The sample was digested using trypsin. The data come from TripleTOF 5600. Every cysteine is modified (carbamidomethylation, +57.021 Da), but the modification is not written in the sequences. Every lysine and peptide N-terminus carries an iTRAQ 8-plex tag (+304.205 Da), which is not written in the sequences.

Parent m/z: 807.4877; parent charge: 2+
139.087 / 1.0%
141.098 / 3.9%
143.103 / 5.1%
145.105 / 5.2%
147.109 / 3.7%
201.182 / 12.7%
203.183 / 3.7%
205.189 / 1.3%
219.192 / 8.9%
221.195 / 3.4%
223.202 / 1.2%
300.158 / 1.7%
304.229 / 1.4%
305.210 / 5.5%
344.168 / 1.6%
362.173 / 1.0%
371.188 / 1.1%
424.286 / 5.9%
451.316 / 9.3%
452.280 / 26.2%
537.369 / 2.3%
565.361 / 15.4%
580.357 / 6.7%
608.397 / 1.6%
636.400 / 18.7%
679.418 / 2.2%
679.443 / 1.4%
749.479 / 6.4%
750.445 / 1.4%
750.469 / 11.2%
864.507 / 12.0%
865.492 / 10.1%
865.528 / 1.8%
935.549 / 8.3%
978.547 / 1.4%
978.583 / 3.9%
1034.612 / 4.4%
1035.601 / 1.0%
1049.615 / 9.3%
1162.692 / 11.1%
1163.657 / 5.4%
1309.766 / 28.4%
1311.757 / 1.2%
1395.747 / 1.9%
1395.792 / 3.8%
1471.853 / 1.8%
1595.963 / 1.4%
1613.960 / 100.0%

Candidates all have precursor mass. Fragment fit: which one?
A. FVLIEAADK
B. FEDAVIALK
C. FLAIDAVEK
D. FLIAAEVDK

FLAIDAVEK, option C. In terms of matched b and y ions, the counts are 4 for A, 4 for B, 16 for C and 8 for D.

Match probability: 99%
Peak annotations: 305.210 [tag ion], 371.188 [int AIDA], 424.286 [a_1], 451.316 [y_1], 452.280 [b_1], 537.369 [a_2], 565.361 [b_2], 580.357 [y_2], 608.397 [a_3], 636.400 [b_3], 679.418 [y_3], 749.479 [b_4], 750.469 [y_4], 864.507 [b_5], 865.492 [y_5], 935.549 [b_6], 978.583 [y_6], 1034.612 [b_7], 1049.615 [y_7], 1162.692 [y_8], 1163.657 [b_8], 1613.960 [prec]